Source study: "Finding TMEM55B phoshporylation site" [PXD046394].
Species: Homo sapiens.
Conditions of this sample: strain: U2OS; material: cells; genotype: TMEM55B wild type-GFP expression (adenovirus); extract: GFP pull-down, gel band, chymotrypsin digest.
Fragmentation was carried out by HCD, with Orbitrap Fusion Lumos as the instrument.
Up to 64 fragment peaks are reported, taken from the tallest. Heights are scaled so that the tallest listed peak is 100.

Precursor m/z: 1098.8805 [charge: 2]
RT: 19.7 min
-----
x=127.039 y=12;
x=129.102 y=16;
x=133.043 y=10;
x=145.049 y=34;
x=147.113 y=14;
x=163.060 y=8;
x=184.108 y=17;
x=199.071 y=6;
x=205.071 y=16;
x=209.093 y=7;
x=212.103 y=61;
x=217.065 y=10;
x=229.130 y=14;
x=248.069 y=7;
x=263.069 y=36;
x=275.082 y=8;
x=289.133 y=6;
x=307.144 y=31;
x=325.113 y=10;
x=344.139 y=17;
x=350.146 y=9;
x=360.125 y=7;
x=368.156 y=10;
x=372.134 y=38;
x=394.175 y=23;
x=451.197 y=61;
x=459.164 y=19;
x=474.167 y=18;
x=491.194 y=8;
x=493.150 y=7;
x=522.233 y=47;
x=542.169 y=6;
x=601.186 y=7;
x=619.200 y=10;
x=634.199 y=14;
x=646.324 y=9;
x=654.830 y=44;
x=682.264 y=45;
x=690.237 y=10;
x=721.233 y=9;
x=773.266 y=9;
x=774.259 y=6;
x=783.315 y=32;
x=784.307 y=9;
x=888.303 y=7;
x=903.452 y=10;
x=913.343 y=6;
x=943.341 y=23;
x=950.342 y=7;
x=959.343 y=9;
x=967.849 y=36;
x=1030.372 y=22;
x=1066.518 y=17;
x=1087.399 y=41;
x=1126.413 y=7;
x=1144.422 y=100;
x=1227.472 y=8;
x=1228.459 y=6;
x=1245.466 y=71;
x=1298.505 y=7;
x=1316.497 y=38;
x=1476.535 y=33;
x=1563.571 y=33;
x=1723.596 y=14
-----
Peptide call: M[Oxidation]DPNC[Carbamidomethyl]SC[Carbamidomethyl]ATGGSC[Carbamidomethyl]TC[Carbamidomethyl]AGSC[Carbamidomethyl]K (very strong, 99%)
Modifications: oxidation on M1, carbamidomethylation on C5, carbamidomethylation on C7, carbamidomethylation on C13, carbamidomethylation on C15 and carbamidomethylation on C19 | Error: -0.2 ppm | Matched intensity: 78% | Backbone bonds with an ion: 18 of 19 | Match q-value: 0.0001 | Source protein: Metallothionein-1E (MT1E, P04732) | Protein positions: 1-20 | Protein's organism: Homo sapiens | Neutral mass: 2195.746 Da
Peak annotations: {"y1-H2O": 129.102, "Imm-C(cam)": 133.043, "y1": 147.113, "PN-CO internal": 184.108, "b2-CH4SO": 199.071, "PN internal": 212.103, "C[Carbamidomethyl]S internal": 248.069, "b2": 263.069, "NC[Carbamidomethyl] internal": 275.082, "y2-H2O": 289.133, "y2": 307.144, "b3": 360.125, "PNC[Carbamidomethyl] internal": 372.134, "y3": 394.175, "y4": 451.197, "PNC[Carbamidomethyl]S internal": 459.164, "b4": 474.167, "C[Carbamidomethyl]TC[Carbamidomethyl]A internal": 493.150, "y5": 522.233, "PNC[Carbamidomethyl]SC[Carbamidomethyl] internal": 619.200, "b5": 634.199, "y6": 682.264, "PNC[Carbamidomethyl]SC[Carbamidomethyl]A internal": 690.237, "b6": 721.233, "y7": 783.315, "b8-CH4SO": 888.303, "y8": 943.341, "y18-NH3²⁺": 959.343, "y18²⁺": 967.849, "y9": 1030.372, "y10": 1087.399, "y11-H2O": 1126.413, "y11": 1144.422, "y12-H2O": 1227.472, "y12": 1245.466, "y13-H2O": 1298.505, "y13": 1316.497, "y14": 1476.535, "y15": 1563.571, "y16": 1723.596}